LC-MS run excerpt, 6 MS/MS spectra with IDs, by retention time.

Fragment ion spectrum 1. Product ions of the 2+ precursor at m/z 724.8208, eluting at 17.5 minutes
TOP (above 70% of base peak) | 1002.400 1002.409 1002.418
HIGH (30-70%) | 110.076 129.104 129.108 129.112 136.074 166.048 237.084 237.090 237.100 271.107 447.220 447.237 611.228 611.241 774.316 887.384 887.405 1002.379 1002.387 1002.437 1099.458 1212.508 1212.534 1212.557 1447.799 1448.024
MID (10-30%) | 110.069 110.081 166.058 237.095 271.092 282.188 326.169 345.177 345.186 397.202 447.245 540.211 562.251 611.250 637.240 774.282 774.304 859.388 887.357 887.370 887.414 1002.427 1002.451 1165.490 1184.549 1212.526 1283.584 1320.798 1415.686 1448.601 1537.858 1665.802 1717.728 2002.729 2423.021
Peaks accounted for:
y2 +AM[Oxidation] 237.090
y4 +PI 447.220
y5 +D 562.251
b5 540.211
b6 +A 611.241
b7 +Y 774.304
b8 +I 887.384
b9 +D 1002.418
b10 +P 1099.458
b11 +I 1212.557
b12 +A 1283.584
a8 859.388
a11 1184.549
IDP internal 326.169
imm. H 110.069
imm. Y 136.074
Best candidate: HGSEEAYIDPIAM[Oxidation]
Confidence: 99%
Not ruled out: none found
Mass error: -1.3 ppm
Backbone bonds with an ion: 8 of 12
Species: Homo sapiens

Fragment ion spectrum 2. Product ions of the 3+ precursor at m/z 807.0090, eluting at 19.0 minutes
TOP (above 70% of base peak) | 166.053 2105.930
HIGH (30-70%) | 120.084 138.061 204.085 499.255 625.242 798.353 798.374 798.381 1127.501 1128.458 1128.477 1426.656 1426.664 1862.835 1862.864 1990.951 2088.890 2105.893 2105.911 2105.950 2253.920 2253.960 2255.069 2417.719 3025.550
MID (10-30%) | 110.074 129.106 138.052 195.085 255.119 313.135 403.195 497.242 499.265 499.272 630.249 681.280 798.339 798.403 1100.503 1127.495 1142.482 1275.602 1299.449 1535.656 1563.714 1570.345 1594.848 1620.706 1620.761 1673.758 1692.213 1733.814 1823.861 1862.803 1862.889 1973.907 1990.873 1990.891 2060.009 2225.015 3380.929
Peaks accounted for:
y1 +M[Oxidation] 166.053
b4 499.265
b7 +PSD 798.374
b10 +SQD 1128.477
b13 +LGQ 1426.656
b14 +H 1563.714
b16 +GL 1733.814
b17 +E 1862.864
b20^2+ +EDF 1127.501
b18-18 1973.907
a10 1100.503
imm. H 110.074
Best candidate: DRNLPSDSQDLGQHGLEEDFM[Oxidation]
Confidence: 90%
Not ruled out: none found
Mass error: -14.1 ppm
Backbone bonds with an ion: 8 of 20
Species: Homo sapiens

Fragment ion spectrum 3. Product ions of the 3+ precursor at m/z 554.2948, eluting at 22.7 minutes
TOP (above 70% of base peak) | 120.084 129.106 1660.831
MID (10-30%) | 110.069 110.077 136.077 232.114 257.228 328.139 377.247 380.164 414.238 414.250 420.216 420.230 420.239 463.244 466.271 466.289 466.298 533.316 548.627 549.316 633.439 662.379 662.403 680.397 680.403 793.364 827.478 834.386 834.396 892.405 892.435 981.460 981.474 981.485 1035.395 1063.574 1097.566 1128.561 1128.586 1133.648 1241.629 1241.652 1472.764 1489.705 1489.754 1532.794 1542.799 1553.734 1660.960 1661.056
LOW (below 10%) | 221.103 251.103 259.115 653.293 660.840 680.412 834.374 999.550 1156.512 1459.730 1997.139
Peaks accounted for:
y4 420.230
y5 +L 533.316
y8 +GDE 834.396
y9 +F 981.474
y14 1532.794
b4 466.271
b6 +TL 680.412
b7 +F 827.478
b7^2+ 414.238
b10 +GDE 1128.561
b11 +L 1241.652
b13 +CK 1472.764
b5-18 549.316
b6-18 662.403
p-17^3+ 548.627
imm. H 110.069
Best candidate: KSLHTLFGDELCKVA
Confidence: 99%
Not ruled out: none found
Mass error: -1.7 ppm
Backbone bonds with an ion: 7 of 14
Species: Bos taurus

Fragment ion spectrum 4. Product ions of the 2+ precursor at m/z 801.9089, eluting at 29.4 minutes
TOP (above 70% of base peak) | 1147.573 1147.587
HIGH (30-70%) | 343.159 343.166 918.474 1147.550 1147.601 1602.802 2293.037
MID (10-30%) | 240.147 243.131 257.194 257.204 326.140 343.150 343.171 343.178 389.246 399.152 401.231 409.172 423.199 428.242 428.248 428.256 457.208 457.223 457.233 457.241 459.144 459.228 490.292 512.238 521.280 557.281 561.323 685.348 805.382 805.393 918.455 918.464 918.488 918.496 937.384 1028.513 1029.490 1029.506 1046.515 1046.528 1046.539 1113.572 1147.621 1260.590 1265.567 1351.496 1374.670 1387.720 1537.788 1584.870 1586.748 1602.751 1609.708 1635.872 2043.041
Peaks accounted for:
y3 +EKL 389.246
y4 +T 490.292
y5 +A 561.323
y7 +ED 805.393
y8 +I 918.474
y9 +Q 1046.539
y10 +T 1147.587
b3 +IDN 343.159
b6 +ITQ 685.348
y9-18 1028.513
y9-17 1029.506
b3-17 326.140
NITQ internal 457.241
Best candidate: IDNITQIEDATEKL
Confidence: 99%
Not ruled out: none found
Mass error: -7.2 ppm
Backbone bonds with an ion: 8 of 13
Species: Homo sapiens

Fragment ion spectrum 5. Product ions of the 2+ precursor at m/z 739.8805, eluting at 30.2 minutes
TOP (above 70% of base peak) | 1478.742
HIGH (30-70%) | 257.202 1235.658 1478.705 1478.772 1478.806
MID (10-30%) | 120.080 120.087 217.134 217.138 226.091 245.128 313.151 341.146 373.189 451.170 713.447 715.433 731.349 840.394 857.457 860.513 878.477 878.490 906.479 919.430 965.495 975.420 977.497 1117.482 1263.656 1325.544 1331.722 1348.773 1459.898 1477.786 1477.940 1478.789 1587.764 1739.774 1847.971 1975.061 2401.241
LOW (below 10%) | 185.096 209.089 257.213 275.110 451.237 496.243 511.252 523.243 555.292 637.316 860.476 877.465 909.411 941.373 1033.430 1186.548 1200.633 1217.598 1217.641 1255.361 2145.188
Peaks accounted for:
y4 523.243
y7 +KQV 878.477
y10 +PFL 1235.658
b3 +[Acetyl]-SNP 341.146
b7 857.457
b10 +VFN 1217.641
y7-18 860.476
y11-18 1331.722
a3 313.151
p 1478.772
imm. F 120.080
Best candidate: [Acetyl]-SNPFLKQVFNKD
Confidence: 90%
Not ruled out: none found
Mass error: -6.8 ppm
Backbone bonds with an ion: 6 of 11
Species: Homo sapiens

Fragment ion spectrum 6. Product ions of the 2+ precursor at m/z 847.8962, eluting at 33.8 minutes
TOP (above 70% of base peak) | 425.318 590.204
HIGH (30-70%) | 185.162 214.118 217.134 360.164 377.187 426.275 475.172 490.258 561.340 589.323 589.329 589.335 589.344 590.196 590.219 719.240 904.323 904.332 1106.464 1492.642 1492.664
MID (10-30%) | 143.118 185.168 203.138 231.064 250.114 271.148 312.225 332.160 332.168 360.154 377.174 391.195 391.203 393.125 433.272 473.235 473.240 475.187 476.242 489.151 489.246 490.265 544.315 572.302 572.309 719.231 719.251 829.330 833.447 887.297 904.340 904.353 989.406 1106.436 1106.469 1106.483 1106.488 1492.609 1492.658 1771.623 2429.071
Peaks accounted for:
y2 +LA 203.138
y10 1106.464
b3 +LVV 312.225
b4 +N 426.275
b5 +Y 589.335
b7 +PF 833.447
b13 1492.658
b5-17 572.309
a2 185.162
a5 561.340
Best candidate: LVVNYPFDDDEQGLA
Confidence: 90%
Not ruled out: none found
Mass error: -3.4 ppm
Backbone bonds with an ion: 5 of 14
Species: Homo sapiens

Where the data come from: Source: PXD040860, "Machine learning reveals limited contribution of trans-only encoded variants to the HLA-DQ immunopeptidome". The specimen is from Homo sapiens. Sample conditions: run type: fraction series; strain: IHW09084; material: HLA-homozygous B lymphoblastoid cells; medium: RPMI with 15% fetal bovine serum and sodium pyruvate; extract: HLA-DQ-bound peptides (SPVL3 antibody affinity eluate); fraction: RP-HPLC fraction 23. The peptides were measured without protease digestion. The spectra were recorded on TripleTOF 5600.